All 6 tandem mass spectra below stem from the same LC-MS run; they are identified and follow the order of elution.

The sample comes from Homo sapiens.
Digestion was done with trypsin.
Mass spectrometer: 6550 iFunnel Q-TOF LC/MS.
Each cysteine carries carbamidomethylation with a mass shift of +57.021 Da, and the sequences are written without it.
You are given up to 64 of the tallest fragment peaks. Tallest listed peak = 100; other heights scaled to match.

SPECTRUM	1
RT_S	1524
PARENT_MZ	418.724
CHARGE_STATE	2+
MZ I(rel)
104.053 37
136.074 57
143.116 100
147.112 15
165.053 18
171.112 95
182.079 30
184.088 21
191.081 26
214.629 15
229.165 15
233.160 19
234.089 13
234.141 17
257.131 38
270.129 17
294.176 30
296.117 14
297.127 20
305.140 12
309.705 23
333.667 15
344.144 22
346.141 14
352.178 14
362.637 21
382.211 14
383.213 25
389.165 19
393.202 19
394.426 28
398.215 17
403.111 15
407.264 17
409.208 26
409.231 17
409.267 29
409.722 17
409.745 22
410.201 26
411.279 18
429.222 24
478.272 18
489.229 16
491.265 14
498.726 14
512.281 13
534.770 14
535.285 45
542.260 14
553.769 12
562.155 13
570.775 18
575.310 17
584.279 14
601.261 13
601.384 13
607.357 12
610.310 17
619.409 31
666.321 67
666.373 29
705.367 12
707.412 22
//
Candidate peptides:
1. GLMGPFSK (prob. 90%)
Explained intensity: 29%; Bond coverage: 5 of 7; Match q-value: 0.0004; Protein: Alpha-aminoadipic semialdehyde synthase, mitochondrial (AASS, Q9UDR5); Stretches of unproven order: G1-L2, P5-F6
Assignments:
ion	m/z
imm. M	104.05
a2	143.12
y1	147.11
b2	171.11
y2	234.14
y6++	333.67
precursor-NH3++	410.20
y4	478.27
y5	535.29
y6	666.32

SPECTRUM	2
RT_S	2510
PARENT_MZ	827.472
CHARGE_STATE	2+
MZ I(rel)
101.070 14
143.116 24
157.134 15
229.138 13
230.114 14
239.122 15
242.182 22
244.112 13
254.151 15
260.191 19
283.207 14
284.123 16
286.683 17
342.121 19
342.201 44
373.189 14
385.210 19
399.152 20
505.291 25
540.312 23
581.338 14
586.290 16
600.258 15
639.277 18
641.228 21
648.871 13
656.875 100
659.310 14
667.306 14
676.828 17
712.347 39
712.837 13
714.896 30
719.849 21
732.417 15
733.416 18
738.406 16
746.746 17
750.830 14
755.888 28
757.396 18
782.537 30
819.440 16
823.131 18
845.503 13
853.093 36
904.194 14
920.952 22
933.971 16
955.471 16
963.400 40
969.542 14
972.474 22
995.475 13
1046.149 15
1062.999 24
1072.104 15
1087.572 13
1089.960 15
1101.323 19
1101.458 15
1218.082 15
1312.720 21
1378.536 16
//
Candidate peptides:
1. ILDPEGLALGAVIASSK (prob. 90%)
Explained intensity: 18%; Bond coverage: 5 of 16; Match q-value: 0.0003; Protein: pre-rRNA 2'-O-ribose RNA methyltransferase FTSJ3 (FTSJ3, Q8IY81); Stretches of unproven order: I1-D3, P4-L7, G10-V12, I13-K17
Assignments:
ion	m/z
b3	342.20
y5	505.29
y14++	656.88
y8	732.42
b7	738.41
y9	845.50
y14	1312.72

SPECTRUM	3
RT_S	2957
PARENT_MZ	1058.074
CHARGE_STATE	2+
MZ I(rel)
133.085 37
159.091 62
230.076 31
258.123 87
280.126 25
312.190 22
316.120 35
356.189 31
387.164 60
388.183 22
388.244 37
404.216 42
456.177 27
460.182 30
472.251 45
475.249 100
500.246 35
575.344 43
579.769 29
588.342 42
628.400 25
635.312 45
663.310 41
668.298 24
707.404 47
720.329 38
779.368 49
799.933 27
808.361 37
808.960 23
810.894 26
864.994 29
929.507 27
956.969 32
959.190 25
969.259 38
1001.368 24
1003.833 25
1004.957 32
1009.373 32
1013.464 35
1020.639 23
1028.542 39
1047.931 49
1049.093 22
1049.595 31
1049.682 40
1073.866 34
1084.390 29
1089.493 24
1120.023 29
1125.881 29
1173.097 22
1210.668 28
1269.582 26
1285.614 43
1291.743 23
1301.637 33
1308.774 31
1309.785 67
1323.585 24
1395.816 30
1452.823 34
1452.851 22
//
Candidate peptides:
1. AWELYGSPNALVLLIAQEK (prob. 99%)
Explained intensity: 37%; Bond coverage: 11 of 18; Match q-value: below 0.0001; Protein: Glutathione synthetase (GSS, P48637); Stretches of unproven order: A1-W2, P8-A10, L11-V12, Q17-K19
Assignments:
ion	m/z
imm. W	159.09
b2	258.12
b3	387.16
y3	404.22
a4	472.25
y4	475.25
b4	500.25
y5	588.34
a5	635.31
b5	663.31
b6	720.33
y15-NH3++	799.93
y16++	864.99
y17++	929.51
b10	1089.49
y12-NH3	1291.74
b12	1301.64
y12	1308.77
y13	1395.82
y14	1452.85

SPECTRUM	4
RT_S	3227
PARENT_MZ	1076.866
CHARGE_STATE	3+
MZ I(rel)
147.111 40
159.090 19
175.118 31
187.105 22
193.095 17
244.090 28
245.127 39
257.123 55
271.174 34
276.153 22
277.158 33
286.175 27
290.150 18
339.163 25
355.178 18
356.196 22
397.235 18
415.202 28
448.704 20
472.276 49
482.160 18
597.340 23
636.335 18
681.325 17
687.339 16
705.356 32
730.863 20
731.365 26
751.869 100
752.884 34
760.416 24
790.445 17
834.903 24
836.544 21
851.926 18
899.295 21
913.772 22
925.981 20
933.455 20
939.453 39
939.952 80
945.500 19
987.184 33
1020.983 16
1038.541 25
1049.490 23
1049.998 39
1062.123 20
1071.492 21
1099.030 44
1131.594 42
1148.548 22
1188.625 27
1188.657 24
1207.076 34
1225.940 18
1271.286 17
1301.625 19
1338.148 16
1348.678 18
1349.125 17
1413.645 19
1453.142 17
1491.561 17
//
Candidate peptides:
1. SVVQQYLDVVGYPFMPPYWGLGFHLCR (prob. 90%)
Explained intensity: 35%; Bond coverage: 10 of 26; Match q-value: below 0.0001; Protein: Lysosomal alpha-glucosidase (GAA, P10253); Stretches of unproven order: S1-V2, Q4-Y6, L7-D8, P13-M15, P16-C26
Assignments:
ion	m/z
imm. W	159.09
y1	175.12
b2	187.11
b3	286.18
b6-H2O	687.34
b6	705.36
y12++	751.87
b8	933.46
y15++	939.45
y15++ iso1	939.95
y16++	1020.98
y17++	1049.49
y17++ iso1	1050.00
y18++	1099.03
b10	1131.59
y19++	1148.55
b11	1188.63

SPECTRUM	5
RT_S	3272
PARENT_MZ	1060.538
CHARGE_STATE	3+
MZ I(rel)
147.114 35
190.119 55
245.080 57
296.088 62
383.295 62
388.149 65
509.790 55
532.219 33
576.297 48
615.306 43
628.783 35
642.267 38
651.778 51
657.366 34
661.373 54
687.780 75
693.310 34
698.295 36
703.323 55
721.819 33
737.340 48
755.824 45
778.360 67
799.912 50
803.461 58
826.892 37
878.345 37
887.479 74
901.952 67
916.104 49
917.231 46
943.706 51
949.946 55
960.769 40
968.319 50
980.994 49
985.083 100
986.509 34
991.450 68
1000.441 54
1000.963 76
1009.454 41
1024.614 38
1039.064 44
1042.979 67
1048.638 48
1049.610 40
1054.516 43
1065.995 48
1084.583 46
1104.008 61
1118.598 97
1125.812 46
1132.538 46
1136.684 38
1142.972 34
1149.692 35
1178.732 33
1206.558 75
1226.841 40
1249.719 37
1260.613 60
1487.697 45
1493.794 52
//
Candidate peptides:
1. ILALDMEHYSNAGASLDESLFVIEMGLLK (prob. 90%)
Explained intensity: 18%; Bond coverage: 7 of 28; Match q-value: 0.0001; Protein: Aldehyde oxidase (AOX1, Q06278); Stretches of unproven order: I1-M6, E7-L16, D17-E18, F21-V22, I23-L28
Assignments:
ion	m/z
y1	147.11
b6	657.37
b15-H2O++	778.36
y7	803.46
b19-H2O++	1000.44
b19-NH3++	1000.96
b19++	1009.45
y9	1049.61
precursor-H2O+++	1054.52
b20++	1066.00
y11	1249.72
y13	1493.79

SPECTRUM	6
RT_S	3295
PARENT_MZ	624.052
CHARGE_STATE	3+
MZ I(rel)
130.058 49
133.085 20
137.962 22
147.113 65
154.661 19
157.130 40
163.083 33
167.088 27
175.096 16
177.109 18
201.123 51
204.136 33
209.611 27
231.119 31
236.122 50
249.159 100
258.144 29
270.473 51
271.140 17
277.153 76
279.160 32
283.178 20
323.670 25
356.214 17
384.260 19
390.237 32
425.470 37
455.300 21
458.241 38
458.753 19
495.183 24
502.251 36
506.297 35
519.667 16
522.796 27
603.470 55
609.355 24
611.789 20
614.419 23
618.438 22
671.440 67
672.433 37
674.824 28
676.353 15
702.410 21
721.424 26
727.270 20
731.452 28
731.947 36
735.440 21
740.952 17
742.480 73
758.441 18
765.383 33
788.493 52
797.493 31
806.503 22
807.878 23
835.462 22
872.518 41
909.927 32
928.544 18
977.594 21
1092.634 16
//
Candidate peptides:
1. YLLPLSALGTVAGAAVLLK (prob. 90%)
Explained intensity: 32%; Bond coverage: 8 of 18; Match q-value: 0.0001; Protein: Retinol dehydrogenase 13 (RDH13, Q8NBN7); Stretches of unproven order: Y1-L2, P4-A7, L8-G9, T10-V11, A14-L18
Assignments:
ion	m/z
y1	147.11
a2	249.16
internal-GTV	258.14
internal-AGAA	271.14
b2	277.15
b3	390.24
y6	614.42
y7	671.44
y16-H2O++	731.95
y16++	740.95
y8	742.48
b7	758.44
y17-H2O++	788.49
y17++	797.49
b9	928.54